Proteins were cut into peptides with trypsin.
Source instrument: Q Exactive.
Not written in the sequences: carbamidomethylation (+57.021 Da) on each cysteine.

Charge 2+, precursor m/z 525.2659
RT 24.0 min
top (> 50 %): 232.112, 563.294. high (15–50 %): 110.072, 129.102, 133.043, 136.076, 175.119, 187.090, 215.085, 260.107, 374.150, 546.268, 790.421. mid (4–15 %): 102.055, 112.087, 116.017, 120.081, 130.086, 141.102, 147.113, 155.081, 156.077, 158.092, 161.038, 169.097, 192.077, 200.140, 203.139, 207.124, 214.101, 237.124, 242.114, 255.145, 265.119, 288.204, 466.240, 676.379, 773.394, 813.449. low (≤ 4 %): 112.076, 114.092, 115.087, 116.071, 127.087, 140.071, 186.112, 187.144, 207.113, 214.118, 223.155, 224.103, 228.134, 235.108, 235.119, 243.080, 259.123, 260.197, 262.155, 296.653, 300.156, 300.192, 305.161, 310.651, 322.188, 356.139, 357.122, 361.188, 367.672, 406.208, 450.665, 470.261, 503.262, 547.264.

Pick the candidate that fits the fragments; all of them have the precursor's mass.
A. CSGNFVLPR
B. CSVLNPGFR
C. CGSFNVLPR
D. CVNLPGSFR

Candidate D.

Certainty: almost certain, 98%
Annotated peaks:
* 112.087 = imm R-NH3
* 120.081 = imm F
* 127.087 = internal PG-CO
* 133.043 = a1
* 155.081 = internal PG
* 158.092 = y1-NH3
* 175.119 = y1
* 200.140 = internal NL-CO
* 207.113 = internal SF-CO
* 214.118 = internal VN
* 224.103 = internal PGS-H2O
* 228.134 = internal NL
* 232.112 = a2
* 235.108 = internal SF
* 242.114 = internal PGS
* 260.107 = b2
* 305.161 = y2-NH3
* 322.188 = y2
* 356.139 = b3-H2O
* 357.122 = b3-NH3
* 374.150 = b3
* 466.240 = y4
* 546.268 = y5-NH3
* 563.294 = y5
* 676.379 = y6
* 773.394 = y7-NH3
* 790.421 = y7